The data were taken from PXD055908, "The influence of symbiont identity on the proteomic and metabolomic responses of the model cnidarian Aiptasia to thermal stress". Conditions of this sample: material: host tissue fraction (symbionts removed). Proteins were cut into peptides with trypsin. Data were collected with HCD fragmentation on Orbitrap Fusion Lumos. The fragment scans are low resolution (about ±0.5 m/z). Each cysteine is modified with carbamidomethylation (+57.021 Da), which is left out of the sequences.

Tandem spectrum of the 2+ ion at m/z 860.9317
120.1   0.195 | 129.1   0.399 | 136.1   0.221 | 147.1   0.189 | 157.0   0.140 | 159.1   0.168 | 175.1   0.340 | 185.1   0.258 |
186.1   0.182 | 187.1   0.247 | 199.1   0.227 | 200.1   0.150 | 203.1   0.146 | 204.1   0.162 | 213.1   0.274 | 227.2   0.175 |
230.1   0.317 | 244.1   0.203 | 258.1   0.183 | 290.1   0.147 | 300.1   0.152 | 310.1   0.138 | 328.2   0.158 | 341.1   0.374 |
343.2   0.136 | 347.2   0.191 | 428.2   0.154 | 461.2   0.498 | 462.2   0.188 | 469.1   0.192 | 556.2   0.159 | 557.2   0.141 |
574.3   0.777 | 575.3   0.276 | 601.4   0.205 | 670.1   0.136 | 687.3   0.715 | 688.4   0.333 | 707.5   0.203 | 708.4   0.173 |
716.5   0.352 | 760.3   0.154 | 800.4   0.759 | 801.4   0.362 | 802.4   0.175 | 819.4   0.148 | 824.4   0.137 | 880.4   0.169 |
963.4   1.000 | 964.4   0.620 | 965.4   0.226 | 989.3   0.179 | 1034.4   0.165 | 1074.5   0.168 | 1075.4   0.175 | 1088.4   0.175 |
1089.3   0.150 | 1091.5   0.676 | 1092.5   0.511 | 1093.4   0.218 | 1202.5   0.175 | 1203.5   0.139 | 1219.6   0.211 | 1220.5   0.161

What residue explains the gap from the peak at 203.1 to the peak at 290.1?
They sit 87.0 apart, and that matches serine (S) (residue mass 87.0).

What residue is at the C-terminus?
R = arginine.

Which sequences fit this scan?
SDSPDQQYLILNTAR (99%)

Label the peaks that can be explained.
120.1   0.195 ? | 129.1   0.399 ? | 136.1   0.221 imm. Y | 147.1   0.189 ? | 157.0   0.140 y1-H2O | 159.1   0.168 ? | 175.1   0.340 y1 | 185.1   0.258 b2-H2O |
186.1   0.182 ? | 187.1   0.247 ? | 199.1   0.227 ? | 200.1   0.150 ? | 203.1   0.146 b2 | 204.1   0.162 ? | 213.1   0.274 ? | 227.2   0.175 ? |
230.1   0.317 ? | 244.1   0.203 ? | 258.1   0.183 ? | 290.1   0.147 b3 | 300.1   0.152 ? | 310.1   0.138 ? | 328.2   0.158 ? | 341.1   0.374 ? |
343.2   0.136 ? | 347.2   0.191 y3 | 428.2   0.154 ? | 461.2   0.498 y4 | 462.2   0.188 y4 isotope | 469.1   0.192 ? | 556.2   0.159 ? | 557.2   0.141 ? |
574.3   0.777 y5 | 575.3   0.276 y5 isotope | 601.4   0.205 ? | 670.1   0.136 ? | 687.3   0.715 y6 | 688.4   0.333 y6 isotope | 707.5   0.203 ? | 708.4   0.173 ? |
716.5   0.352 y12++ | 760.3   0.154 ? | 800.4   0.759 y7 | 801.4   0.362 y7 isotope | 802.4   0.175 ? | 819.4   0.148 ? | 824.4   0.137 ? | 880.4   0.169 ? |
963.4   1.000 y8 | 964.4   0.620 y8 isotope | 965.4   0.226 ? | 989.3   0.179 ? | 1034.4   0.165 b9 | 1074.5   0.168 ? | 1075.4   0.175 ? | 1088.4   0.175 ? |
1089.3   0.150 ? | 1091.5   0.676 y9 | 1092.5   0.511 y9 isotope | 1093.4   0.218 ? | 1202.5   0.175 ? | 1203.5   0.139 ? | 1219.6   0.211 y10 | 1220.5   0.161 y10 isotope